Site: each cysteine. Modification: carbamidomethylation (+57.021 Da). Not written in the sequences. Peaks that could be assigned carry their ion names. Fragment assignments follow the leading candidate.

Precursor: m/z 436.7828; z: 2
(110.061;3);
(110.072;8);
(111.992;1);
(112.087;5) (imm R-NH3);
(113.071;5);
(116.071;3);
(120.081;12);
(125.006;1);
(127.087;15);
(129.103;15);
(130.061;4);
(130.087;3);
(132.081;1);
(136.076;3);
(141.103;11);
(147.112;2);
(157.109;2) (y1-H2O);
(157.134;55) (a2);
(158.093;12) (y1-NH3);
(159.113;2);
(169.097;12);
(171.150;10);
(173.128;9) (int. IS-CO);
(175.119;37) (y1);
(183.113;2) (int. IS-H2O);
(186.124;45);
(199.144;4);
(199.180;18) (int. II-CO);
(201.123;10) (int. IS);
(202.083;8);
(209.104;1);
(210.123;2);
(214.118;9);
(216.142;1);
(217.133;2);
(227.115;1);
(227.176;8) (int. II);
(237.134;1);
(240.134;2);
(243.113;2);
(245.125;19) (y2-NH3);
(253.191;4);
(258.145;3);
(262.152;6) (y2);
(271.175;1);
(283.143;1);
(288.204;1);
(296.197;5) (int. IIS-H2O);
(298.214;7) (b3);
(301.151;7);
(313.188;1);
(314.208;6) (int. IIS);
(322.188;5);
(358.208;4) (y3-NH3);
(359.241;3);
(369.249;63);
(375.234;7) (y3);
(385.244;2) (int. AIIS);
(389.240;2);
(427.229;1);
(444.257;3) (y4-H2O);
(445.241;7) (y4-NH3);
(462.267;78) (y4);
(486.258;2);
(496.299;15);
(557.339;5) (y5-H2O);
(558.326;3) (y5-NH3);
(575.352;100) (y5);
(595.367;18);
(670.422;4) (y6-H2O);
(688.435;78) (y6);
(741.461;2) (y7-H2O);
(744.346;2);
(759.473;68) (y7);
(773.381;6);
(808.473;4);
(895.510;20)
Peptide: IAIISLSR
Estimated probability: 0.80
Not ruled out: LAIISLSR, 0.15
Likely also present: NVVVSNVVHALR, charge 3, m/z 436.26; its peaks: b2 = 214.118; y2 = 288.204; b3 = 313.188; y3 = 359.241; y4 = 496.299; y5 = 595.367; y8 = 895.510

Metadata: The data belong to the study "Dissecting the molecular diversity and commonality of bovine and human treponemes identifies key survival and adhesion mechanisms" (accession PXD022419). The sample: organism: Treponema pedis; material: cell pellet. The sample was digested using trypsin. These spectra were measured on Q Exactive.